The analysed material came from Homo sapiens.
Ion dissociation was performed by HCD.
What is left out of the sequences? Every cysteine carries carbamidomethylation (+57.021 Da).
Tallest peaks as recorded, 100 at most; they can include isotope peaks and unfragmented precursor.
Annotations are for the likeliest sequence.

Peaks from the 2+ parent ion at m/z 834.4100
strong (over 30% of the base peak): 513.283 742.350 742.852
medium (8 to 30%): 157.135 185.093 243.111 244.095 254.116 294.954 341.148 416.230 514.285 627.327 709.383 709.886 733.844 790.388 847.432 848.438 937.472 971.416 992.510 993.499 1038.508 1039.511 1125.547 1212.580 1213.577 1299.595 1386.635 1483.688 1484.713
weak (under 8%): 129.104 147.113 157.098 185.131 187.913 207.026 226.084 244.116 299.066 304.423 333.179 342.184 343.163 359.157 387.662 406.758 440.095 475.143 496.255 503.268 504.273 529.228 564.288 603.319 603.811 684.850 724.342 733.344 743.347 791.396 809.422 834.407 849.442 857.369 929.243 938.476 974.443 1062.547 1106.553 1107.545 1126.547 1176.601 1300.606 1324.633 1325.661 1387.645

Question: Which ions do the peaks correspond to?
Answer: 416.230 [y4], 513.283 [y5 +P], 627.327 [y6 +N], 790.388 [y7 +Y], 937.472 [y8 +F], 1038.508 [y9 +T], 1125.547 [y10 +S], 1212.580 [y11 +S], 1299.595 [y12 +S], 1386.635 [y13 +S], 1483.688 [y14 +P], 742.350 [y14++], 185.131 [b2 +AL], 496.255 [y5-NH3], 733.344 [y14-H2O++], 733.844 [y14-NH3++], 157.135 [a2], 834.407 [parent++], 157.098 [int(PS-CO)], 185.093 [int(PS)], 359.157 [int(PSSS)], 514.285 [y5 iso1], 742.852 [y14++ iso1], 743.347 [y14++ iso2], 791.396 [y7 iso1], 938.476 [y8 iso1], 1039.511 [y9 iso1], 1126.547 [y10 iso1], 1213.577 [y11 iso1], 1300.606 [y12 iso1], 1387.645 [y13 iso1]

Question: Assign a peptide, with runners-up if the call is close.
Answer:
1. ALPSSSSTFYNPPSGR, probability 99%

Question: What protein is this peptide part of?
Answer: Cas scaffolding protein family member 4 (CASS4, Q9NQ75), residues 271 to 286.